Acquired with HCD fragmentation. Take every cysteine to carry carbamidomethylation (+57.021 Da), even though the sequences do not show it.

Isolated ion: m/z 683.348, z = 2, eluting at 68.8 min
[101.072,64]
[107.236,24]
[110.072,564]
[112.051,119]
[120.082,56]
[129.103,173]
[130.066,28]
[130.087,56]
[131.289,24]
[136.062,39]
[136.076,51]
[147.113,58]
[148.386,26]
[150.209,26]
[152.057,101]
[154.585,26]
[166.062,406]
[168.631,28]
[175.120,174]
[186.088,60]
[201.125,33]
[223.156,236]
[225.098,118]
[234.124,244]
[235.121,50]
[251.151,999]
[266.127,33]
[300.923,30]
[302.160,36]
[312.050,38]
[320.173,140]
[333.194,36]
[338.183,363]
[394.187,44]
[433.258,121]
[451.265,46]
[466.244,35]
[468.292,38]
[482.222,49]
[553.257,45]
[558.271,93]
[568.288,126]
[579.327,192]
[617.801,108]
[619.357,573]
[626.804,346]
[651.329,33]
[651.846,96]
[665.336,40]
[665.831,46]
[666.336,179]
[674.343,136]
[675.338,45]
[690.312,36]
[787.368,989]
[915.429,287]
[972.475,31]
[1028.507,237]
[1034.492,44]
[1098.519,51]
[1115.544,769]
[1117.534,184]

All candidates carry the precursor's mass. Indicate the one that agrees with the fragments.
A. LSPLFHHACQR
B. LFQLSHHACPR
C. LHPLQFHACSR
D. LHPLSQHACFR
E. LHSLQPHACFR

Option E.

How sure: 0.99
Fragment ions:
y1	175.120
y3	482.222
y4	553.257
y5	690.312
y6	787.368
y6²⁺	394.187
y7	915.429
y8	1028.507
y9	1115.544
y9²⁺	558.271
y10²⁺	626.804
b2	251.151
b3	338.183
b4	451.265
b5	579.327
y9-NH3	1098.519
y10-H2O²⁺	617.801
b3-H2O	320.173
b4-H2O	433.258
a2	223.156
p-H2O²⁺	674.343
int SL	201.125
int HS	225.098
int PH	235.121
int HSLQ	466.244
imm(Q)	101.072
imm(H)	110.072
imm(F)	120.082